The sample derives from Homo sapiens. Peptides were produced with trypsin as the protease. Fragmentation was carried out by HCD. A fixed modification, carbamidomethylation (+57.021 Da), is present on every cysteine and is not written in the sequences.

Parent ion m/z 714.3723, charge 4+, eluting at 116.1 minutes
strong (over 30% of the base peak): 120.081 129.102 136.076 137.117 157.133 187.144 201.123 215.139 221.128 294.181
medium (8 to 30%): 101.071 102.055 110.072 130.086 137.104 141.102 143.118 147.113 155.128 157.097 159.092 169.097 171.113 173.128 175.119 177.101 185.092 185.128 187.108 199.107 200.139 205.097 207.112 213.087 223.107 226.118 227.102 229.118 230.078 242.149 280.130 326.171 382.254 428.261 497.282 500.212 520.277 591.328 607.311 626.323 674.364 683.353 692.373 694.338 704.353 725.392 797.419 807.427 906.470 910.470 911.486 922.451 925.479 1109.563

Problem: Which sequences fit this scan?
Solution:
1) RVTAYTVDVTGREGAKDIDISSPEFK (0.99)

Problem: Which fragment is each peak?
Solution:
ion	m/z
immonium E	102.055
b2-NH3(2+)	120.081
y1-H2O	129.102
y1-NH3	130.086
immonium Y	136.076
y1	147.113
y2	294.181
b4	428.261
y4	520.277
b5	591.328
y5	607.311
b6-H2O	674.364
b19(3+)	683.353
b6	692.373
y6	694.338
y7	807.427
b8	906.470
b17(2+)	910.470
y8	922.451
y17(2+)	925.479